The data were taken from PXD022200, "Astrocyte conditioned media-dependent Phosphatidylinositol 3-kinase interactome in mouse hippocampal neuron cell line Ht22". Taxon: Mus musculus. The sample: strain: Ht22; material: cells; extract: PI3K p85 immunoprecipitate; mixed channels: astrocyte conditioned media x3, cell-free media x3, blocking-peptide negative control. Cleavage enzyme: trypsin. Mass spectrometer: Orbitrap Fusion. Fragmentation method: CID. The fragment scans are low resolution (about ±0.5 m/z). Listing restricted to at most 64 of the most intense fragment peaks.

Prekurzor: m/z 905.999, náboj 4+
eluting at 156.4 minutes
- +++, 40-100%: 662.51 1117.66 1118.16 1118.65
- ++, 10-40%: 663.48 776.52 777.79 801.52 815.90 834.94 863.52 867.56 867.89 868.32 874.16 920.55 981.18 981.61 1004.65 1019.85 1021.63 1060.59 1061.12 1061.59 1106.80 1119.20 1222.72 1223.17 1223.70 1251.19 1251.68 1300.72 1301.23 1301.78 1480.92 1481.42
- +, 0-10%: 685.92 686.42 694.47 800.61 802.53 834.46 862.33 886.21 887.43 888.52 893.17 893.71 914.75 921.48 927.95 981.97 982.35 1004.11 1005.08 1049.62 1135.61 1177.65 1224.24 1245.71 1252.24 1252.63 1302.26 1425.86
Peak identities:
| m/z | ion |
|---|---|
| 662.51 | y3 +PNK(itraq8) |
| 776.52 | y4 +N |
| 920.55 | y6 +GS |
| 1021.63 | y7 +T |
| 1177.65 | y9 +GV |
| 694.47 | y11++ +PI |
| 1049.62 | b6 |
| 1245.71 | b8 +PV |
| 1004.11 | b15++ |
| 1060.59 | b16++ +L |
| 1117.66 | b17++ +N |
| 1222.72 | b19++ +PI |
| 1251.19 | b20++ +G |
| 1300.72 | b21++ +V |
| 863.52 | y5 or b5 |
| 663.48 | y3 isotope |
| 921.48 | y6 isotope |
Interpretation: (itraq8)-M(ox)ALNLWPVPHGLEDLLNPIGVTGSNPNK(itraq8) (prob. 90%)
Modifications: an iTRAQ 8-plex tag on the N-terminus, oxidation on M1 and an iTRAQ 8-plex tag on K28
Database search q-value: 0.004